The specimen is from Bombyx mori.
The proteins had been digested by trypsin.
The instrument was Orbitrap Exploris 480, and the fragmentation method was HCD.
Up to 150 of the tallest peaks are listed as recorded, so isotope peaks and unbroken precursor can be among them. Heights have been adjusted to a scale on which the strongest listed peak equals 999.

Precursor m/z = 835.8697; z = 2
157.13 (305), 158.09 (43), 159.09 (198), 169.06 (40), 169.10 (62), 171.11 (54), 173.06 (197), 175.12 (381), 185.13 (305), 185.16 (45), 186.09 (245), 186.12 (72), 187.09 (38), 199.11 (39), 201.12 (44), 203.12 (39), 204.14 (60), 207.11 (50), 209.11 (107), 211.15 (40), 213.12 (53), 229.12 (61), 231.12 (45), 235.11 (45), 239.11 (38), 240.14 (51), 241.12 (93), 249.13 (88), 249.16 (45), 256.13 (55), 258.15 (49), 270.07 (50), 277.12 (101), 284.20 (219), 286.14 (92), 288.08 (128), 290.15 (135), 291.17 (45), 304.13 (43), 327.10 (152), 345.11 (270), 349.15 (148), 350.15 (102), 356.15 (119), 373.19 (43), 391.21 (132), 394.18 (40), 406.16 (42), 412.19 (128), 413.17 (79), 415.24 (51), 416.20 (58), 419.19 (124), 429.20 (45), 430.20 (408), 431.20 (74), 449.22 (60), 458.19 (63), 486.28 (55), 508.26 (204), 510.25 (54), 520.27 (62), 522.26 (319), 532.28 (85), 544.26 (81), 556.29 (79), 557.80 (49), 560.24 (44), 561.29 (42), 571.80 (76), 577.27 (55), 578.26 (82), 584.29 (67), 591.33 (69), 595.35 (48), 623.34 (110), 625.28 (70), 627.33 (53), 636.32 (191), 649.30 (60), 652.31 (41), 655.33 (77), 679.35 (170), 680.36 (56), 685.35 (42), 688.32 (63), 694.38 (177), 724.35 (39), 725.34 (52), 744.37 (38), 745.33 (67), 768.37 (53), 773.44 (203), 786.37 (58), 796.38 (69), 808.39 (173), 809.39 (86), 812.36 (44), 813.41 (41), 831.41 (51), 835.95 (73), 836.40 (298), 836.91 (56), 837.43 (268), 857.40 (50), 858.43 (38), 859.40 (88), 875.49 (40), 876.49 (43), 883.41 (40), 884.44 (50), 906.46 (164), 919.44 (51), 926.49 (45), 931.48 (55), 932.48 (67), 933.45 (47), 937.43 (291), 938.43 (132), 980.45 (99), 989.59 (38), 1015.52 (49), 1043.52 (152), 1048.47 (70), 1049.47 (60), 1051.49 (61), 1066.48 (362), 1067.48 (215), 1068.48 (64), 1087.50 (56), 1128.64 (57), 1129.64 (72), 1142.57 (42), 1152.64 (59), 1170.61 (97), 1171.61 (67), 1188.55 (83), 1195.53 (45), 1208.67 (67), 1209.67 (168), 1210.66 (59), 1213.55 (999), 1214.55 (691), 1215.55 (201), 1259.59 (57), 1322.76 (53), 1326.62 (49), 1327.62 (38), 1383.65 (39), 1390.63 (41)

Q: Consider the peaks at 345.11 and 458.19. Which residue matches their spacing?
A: Peak-to-peak difference 113.08; matches leucine or isoleucine (L/I), residue mass 113.08.

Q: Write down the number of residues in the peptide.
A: Its length is 14 residues.

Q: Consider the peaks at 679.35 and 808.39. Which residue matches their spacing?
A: The residue mass of glutamate (E) is 129.04, which matches the gap of 129.04.

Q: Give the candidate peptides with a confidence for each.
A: GDDGIFEEEFIEDR (0.99)

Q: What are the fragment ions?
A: 158.09 (y1-17), 173.06 (b2), 175.12 (y1), 270.07 (b3-18), 286.14 (int(DGI)), 288.08 (b3), 290.15 (y2), 327.10 (b4-18), 345.11 (b4), 406.16 (int(FEE)), 419.19 (y3), 430.20 (a5), 431.20 (a5+i), 458.19 (b5), 532.28 (y4), 679.35 (y5), 680.36 (y5+i), 808.39 (y6), 809.39 (y6+i), 937.43 (y7), 938.43 (y7+i), 1048.47 (y8-18), 1049.47 (y8-18+i), 1066.48 (y8), 1067.48 (y8+i), 1068.48 (y8+2i), 1195.53 (y9-18), 1213.55 (y9), 1214.55 (y9+i), 1215.55 (y9+2i), 1383.65 (y11)